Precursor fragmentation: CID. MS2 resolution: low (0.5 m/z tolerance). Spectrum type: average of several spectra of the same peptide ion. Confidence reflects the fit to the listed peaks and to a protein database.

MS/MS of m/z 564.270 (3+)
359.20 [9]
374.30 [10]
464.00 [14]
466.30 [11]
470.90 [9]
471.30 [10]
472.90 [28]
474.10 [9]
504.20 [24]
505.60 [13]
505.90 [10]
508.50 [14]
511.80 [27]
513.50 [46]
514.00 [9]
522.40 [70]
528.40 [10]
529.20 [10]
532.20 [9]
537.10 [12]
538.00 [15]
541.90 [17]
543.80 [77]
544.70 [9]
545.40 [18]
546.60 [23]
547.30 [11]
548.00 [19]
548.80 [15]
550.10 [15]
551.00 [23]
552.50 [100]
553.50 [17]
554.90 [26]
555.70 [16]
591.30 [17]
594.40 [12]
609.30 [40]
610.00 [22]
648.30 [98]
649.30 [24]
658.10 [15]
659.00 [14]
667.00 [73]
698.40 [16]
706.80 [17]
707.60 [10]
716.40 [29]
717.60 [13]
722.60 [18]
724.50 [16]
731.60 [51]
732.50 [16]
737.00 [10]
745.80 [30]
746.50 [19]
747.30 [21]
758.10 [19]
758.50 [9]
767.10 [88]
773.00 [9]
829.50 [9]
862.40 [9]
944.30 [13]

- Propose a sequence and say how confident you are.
  GTAEDGGKLDVGSPEMK
Estimated confidence: very strong

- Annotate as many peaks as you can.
  b4+: 359.20
b10++: 472.90
y4+: 504.20
b11++: 522.40
b12++: 551.00
y10++: 552.50
y5+: 591.30
b13++: 594.40
y12++: 609.30
y6+: 648.30
y6+ M+1: 649.30
y13++: 667.00
b8+: 716.40
b8+ M+1: 717.60
y14++: 731.60
y7+: 747.30
y15++: 767.10
b16++: 773.00
b9+: 829.50
y8+: 862.40
b10+: 944.30

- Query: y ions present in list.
  y4, y5, y6, y7, y8, y10, y12, y13, y14 and y15.